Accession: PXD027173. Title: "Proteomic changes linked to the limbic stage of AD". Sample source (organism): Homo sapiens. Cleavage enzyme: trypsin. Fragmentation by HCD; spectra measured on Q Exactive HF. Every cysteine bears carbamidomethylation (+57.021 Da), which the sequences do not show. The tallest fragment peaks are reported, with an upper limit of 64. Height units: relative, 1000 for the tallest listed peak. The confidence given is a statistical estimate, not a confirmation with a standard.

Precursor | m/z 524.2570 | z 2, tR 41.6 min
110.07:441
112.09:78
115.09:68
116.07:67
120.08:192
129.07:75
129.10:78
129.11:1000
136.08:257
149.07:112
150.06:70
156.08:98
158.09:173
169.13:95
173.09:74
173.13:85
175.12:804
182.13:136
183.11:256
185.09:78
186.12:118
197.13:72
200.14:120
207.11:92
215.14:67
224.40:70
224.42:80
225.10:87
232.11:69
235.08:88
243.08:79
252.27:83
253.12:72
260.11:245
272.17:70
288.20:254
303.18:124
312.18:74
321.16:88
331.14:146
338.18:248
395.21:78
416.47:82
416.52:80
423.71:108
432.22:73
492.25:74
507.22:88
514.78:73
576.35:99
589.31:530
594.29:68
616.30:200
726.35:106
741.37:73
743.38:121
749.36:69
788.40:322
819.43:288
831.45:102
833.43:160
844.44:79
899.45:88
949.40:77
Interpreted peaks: {"y1 +R": 175.12, "y2 +Y": 338.18, "y3 +G": 395.21, "y4 +P": 492.25, "y5 +P": 589.31, "y7 +AQ": 788.40, "b2 +MQ": 260.11, "b3 +A": 331.14, "y1-NH3": 158.09, "y2-NH3": 321.16, "b2-NH3": 243.08, "a2": 232.11, "immonium R-NH3": 112.09, "immonium Y": 136.08}
Peptide call: MQAQPPGYR
Assignment confidence: 0.99
PTMs: none | Elemental formula: C45H70N14O13S | Theoretical neutral mass: 1046.4967 Da | Explained intensity: 33% | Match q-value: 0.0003 | Protein: Lysosomal acid phosphatase (ACP2, P11117) | Species: Homo sapiens | Order taken from the database: M1-Q2